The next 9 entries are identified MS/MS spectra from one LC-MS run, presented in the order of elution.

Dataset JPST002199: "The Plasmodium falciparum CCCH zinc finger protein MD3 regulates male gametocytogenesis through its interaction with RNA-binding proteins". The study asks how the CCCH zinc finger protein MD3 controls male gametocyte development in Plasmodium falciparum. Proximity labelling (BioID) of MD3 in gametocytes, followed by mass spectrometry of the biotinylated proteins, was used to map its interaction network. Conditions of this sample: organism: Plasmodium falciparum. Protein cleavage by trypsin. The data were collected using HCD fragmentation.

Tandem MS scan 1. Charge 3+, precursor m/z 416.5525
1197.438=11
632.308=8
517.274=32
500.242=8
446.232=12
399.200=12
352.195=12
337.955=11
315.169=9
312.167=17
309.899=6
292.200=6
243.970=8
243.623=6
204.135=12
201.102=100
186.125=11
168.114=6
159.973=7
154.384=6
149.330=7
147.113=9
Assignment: KKMDEVANQGK
Probability correct: 0.99
Other contenders: none in contention
Backbone bonds with an ion: 5 of 10 | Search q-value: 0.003
Peak labels:
y1: 147.113
y2-18: 186.125
y2: 204.135
b4-17^2: 243.623
y3-17: 315.169
y4: 446.232
y5-17: 500.242
y5: 517.274
b5: 632.308

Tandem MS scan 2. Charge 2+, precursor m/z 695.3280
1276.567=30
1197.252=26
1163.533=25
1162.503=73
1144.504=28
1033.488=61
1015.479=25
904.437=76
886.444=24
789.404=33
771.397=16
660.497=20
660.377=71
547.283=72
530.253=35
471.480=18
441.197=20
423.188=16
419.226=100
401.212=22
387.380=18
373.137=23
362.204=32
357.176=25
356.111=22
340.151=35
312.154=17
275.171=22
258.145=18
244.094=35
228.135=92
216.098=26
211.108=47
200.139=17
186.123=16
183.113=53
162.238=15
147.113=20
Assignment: LNEEDELQGSQK
Probability correct: 0.99
Other contenders: none in contention
Backbone bonds with an ion: 11 of 11 | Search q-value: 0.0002
Peak labels:
y1: 147.113
a2: 200.139
b2-17: 211.108
internal SQ: 216.098
b2: 228.135
internal NE: 244.094
y2-17: 258.145
y2: 275.171
b3-17: 340.151
b3: 357.176
y3: 362.204
internal NEE: 373.137
y4-18: 401.212
y4: 419.226
y5-17: 530.253
y5: 547.283
y6: 660.377
y7-18: 771.397
y7: 789.404
y8: 904.437
y9-18: 1015.479
y9: 1033.488
y10-18: 1144.504
y10: 1162.503
y11: 1276.567

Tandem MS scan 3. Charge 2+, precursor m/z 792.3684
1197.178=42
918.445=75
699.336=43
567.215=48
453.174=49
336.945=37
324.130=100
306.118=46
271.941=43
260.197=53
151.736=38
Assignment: GEHENVINSNDDLK
Probability correct: 0.90
Other contenders: none in contention
Backbone bonds with an ion: 6 of 13 | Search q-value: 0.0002
Peak labels:
y2: 260.197
b3-18: 306.118
b3: 324.130
b4: 453.174
b5: 567.215
y12^2: 699.336
y8: 918.445

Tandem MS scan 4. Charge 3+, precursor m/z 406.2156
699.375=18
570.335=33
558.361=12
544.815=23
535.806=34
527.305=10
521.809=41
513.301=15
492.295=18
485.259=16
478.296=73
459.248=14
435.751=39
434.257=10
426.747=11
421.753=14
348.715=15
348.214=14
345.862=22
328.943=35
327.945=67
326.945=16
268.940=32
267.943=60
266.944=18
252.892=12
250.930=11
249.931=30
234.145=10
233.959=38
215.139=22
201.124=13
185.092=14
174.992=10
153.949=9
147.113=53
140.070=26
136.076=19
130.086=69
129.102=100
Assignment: QTEYHLQGIK
Probability correct: 0.90
Other contenders: none in contention
Backbone bonds with an ion: 3 of 9 | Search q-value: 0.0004
Peak labels:
y1-18: 129.102
y1-17: 130.086
imm Y: 136.076
y1: 147.113
y6^2: 348.214
y8-18^2: 485.259
y5: 558.361

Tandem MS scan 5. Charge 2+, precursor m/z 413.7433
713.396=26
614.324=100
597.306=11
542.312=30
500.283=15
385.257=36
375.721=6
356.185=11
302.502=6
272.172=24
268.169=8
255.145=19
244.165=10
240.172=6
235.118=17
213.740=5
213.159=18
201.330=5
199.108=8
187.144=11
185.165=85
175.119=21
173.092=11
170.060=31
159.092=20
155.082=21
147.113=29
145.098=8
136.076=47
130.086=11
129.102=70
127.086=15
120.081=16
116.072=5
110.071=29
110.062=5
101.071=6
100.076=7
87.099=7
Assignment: LVNDIPR
Probability correct: 0.99
Other contenders: none in contention
Backbone bonds with an ion: 6 of 6 | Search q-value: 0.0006
Peak labels:
y1: 175.119
a2: 185.165
b2: 213.159
y2-17: 255.145
y2: 272.172
y3: 385.257
y4: 500.283
y5-17: 597.306
y5: 614.324
y6: 713.396

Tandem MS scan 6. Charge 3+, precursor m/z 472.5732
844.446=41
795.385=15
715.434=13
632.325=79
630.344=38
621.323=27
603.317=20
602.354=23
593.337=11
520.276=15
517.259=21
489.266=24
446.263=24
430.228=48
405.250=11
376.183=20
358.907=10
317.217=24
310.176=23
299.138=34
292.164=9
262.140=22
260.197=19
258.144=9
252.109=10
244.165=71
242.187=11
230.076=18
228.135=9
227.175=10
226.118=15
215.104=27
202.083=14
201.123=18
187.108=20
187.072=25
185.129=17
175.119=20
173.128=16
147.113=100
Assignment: KIYDTYGEEGLK
Probability correct: 0.99
Other contenders: none in contention
Backbone bonds with an ion: 9 of 11 | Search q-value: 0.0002
Peak labels:
y1: 147.113
b2: 242.187
y2: 260.197
y3: 317.217
b3: 405.250
y4: 446.263
b4: 520.276
b5-18: 603.317
b5: 621.323
y6: 632.325
y7: 795.385

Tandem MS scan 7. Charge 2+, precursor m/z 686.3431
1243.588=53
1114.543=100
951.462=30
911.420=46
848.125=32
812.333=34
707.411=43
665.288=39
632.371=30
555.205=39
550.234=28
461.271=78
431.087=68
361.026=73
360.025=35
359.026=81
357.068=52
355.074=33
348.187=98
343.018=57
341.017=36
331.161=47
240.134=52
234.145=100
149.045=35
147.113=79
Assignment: KEYEDFVLNSK
Probability correct: 0.99
Other contenders: none in contention
Backbone bonds with an ion: 8 of 10 | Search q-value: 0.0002
Peak labels:
y1: 147.113
y2: 234.145
b2-18: 240.134
y3-17: 331.161
y3: 348.187
y4: 461.271
b5: 665.288
y6: 707.411
b6: 812.333
b7: 911.420
y9: 1114.543
y10: 1243.588

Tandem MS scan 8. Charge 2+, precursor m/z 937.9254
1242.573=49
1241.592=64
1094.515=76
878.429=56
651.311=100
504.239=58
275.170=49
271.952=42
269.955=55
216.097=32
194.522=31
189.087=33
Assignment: STTTNEFSENIFNDQK
Probability correct: 0.90
Other contenders: none in contention
Backbone bonds with an ion: 7 of 15 | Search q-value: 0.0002
Peak labels:
b2: 189.087
internal TN: 216.097
y2: 275.170
y4: 504.239
y5: 651.311
y7: 878.429
y9: 1094.515
y10: 1241.592

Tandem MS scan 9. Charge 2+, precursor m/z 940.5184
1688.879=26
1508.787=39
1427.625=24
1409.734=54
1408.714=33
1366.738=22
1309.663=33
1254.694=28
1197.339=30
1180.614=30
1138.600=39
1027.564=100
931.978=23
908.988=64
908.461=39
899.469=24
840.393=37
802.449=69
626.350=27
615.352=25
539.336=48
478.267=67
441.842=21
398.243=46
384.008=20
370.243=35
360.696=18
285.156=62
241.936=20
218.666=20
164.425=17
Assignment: VANIVEVQPQPLNPAYK
Probability correct: 0.90
Other contenders: none in contention
Backbone bonds with an ion: 6 of 16 | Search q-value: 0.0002
Peak labels:
b3: 285.156
b4: 398.243
y4: 478.267
b6: 626.350
y7: 802.449
y9: 1027.564
y10-17: 1138.600
y11: 1254.694